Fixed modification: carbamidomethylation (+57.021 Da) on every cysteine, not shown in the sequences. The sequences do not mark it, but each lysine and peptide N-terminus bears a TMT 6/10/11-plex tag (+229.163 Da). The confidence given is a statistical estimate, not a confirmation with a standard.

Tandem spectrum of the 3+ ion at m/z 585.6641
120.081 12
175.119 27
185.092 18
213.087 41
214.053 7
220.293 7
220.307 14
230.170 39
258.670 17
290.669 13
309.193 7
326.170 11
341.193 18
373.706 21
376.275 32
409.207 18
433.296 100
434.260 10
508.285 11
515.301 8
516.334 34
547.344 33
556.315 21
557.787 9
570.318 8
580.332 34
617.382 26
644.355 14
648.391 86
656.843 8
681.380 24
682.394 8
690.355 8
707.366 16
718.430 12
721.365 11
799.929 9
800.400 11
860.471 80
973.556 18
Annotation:
120.08 immonium F
185.09 int(PD-CO)
213.09 int(PD)
230.17 whole tag
258.67 y(3)-CH4SO 2+
290.67 y(3) 2+
309.19 y(4)-CH4SO 2+
326.17 int(PDL)
341.19 y(4) 2+
376.28 y(1)
433.30 y(2)
434.26 b(2)
516.33 y(3)-CH4SO
547.34 b(3)
580.33 y(3)
617.38 y(4)-CH4SO
648.39 b(4)
681.38 y(4)
718.43 y(5)-CH4SO
860.47 b(6)
973.56 b(7)
Best candidate: FGITPDLTTM(+15.99)GK
Assignment confidence: very strong
Modifications: oxidation on M10 | Elemental formula: C73[13C]8H133N15[15N]2O23S | Calculated monoisotopic mass: 1753.9690 Da | Intensity explained: 74% | Cleavages seen: 9 of 11 | From protein: Glutamate-1-semialdehyde 2,1-aminomutase (hemL, A0A6P1ZE28) | Protein's organism: Oceanidesulfovibrio marinus

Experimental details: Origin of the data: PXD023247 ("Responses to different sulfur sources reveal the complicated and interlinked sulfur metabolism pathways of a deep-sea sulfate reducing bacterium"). Material from Oceanidesulfovibrio marinus was analysed. The sample: run type: fraction series; strain: CS1; material: cells. Digest: trypsin. Fragment spectra were generated by HCD and measured on Q Exactive Plus.